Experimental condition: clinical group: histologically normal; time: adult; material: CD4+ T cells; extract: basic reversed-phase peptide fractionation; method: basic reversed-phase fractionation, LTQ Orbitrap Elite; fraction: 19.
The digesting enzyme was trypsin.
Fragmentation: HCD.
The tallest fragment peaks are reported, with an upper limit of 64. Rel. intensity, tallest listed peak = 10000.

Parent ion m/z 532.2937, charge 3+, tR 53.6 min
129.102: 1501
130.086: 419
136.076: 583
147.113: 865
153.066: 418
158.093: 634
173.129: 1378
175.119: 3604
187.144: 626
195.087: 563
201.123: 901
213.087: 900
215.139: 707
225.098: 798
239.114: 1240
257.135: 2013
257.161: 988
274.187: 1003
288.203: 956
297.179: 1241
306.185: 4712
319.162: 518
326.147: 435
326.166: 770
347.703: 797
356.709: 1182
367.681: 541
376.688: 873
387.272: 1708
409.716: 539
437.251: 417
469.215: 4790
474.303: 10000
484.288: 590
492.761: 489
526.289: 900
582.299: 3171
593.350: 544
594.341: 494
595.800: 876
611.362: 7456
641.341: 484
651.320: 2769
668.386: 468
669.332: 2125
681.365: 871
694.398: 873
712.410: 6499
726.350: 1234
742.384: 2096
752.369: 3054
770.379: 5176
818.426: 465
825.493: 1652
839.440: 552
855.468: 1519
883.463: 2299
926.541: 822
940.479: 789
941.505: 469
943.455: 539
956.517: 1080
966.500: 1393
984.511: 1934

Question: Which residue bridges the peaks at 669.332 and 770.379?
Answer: With a residue mass of 101.048, threonine (T) matches the gap of 101.047.

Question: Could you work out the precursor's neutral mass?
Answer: The neutral mass is 1593.859 Da, from (m/z − 1.00728) × 3.

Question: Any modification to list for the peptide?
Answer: Yes, the following: carbamylation on the N-terminus.

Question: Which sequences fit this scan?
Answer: (carb)-GRPDLSTLTHSIVR, 0.99

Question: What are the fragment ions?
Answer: 158.093 -> y1-NH3 | 173.129 -> int(LS-CO) | 175.119 -> y1 | 187.144 -> int(TL-CO) | 201.123 -> int(LS) | 213.087 -> int(PD) | 215.139 -> int(TL) | 225.098 -> int(HS) | 239.114 -> int(TH) | 257.135 -> b2 | 257.161 -> y2-NH3 | 274.187 -> y2 | 297.179 -> y5-H2O++ | 306.185 -> y5++ | 326.147 -> int(THS) | 326.166 -> b6-H2O++ | 347.703 -> y6-H2O++ | 356.709 -> y6++ | 376.688 -> b7-H2O++ | 387.272 -> y3 | 437.251 -> int(HSIV) | 469.215 -> b4 | 474.303 -> y4 | 492.761 -> b9++ | 526.289 -> precursor-H2O+++ | 582.299 -> b5 | 593.350 -> y5-H2O | 594.341 -> y5-NH3 | 595.800 -> b11-H2O++ | 611.362 -> y5 | 641.341 -> a6 | 651.320 -> b6-H2O | 669.332 -> b6 | 694.398 -> y6-H2O | 712.410 -> y6 | 742.384 -> a7 | 752.369 -> b7-H2O | 770.379 -> b7 | 825.493 -> y7 | 855.468 -> a8 | 883.463 -> b8 | 926.541 -> y8 | 956.517 -> a9 | 966.500 -> b9-H2O | 984.511 -> b9

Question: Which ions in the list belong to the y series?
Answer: y1, y2, y3, y4, y5, y6, y7 and y8.